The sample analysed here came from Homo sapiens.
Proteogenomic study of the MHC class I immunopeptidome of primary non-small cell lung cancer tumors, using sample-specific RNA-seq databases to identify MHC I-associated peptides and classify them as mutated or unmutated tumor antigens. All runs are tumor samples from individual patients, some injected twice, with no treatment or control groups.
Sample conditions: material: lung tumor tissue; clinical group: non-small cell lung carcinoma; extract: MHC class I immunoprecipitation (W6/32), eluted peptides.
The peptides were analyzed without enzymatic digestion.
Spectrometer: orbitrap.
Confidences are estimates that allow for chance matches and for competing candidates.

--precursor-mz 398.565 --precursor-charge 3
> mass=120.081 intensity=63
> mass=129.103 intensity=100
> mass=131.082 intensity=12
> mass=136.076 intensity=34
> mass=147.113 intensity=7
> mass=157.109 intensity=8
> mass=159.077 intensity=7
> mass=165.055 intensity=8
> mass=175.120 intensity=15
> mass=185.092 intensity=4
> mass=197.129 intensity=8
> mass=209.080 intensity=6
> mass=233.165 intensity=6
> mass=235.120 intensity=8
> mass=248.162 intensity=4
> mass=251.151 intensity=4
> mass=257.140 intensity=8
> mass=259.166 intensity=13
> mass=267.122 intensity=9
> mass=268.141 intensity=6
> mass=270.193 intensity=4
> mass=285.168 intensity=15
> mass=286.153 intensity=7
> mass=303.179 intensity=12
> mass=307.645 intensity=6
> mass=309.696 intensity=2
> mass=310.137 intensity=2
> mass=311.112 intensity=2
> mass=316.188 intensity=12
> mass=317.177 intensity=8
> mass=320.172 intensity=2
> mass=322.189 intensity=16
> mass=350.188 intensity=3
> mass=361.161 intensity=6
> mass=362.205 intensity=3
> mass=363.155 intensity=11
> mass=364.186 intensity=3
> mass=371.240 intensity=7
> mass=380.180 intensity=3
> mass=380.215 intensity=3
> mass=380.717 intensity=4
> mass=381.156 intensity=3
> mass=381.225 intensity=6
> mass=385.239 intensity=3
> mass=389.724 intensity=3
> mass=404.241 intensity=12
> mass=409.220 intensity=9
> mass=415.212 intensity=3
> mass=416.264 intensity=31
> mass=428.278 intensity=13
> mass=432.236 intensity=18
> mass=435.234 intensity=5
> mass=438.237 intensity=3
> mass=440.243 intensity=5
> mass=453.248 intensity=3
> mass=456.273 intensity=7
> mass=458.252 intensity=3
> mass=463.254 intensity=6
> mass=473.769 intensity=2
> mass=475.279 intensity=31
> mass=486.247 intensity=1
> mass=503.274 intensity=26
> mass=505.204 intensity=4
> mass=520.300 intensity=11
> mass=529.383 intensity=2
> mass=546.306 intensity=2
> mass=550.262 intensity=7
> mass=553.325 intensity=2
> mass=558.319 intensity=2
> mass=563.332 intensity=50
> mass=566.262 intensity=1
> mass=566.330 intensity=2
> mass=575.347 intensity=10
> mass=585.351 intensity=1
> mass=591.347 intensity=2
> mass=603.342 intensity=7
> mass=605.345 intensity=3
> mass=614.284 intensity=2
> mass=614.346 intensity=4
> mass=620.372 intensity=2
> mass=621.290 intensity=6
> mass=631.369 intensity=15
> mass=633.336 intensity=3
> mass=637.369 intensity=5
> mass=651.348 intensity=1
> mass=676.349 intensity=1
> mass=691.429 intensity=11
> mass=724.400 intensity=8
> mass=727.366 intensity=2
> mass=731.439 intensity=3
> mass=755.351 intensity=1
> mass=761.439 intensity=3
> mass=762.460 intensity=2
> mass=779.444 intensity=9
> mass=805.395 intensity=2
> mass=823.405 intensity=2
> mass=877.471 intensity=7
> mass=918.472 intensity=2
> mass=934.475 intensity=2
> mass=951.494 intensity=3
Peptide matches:
1. RLWFKTNTK (90%)
Backbone bonds with an ion: 7 of 8
Species: Homo sapiens
Order not shown by the fragments: R1-L2
Annotation:
129.103 y1-H2O
120.081 immonium F
428.278 a3
575.347 a4
147.113 y1
456.273 b3
603.342 b4
463.254 y4
270.193 b2
248.162 y2
731.439 b5
362.205 y3
591.347 y5
473.769 b7^2
Further peaks fit a co-eluting peptide: RQFAKFLQR [z=3] - y1 175.120, b2 285.168, y2 303.179, y3 416.264, b3 432.236, b4 503.274, y4 563.332, b5 631.369, y5 691.429, y6 762.460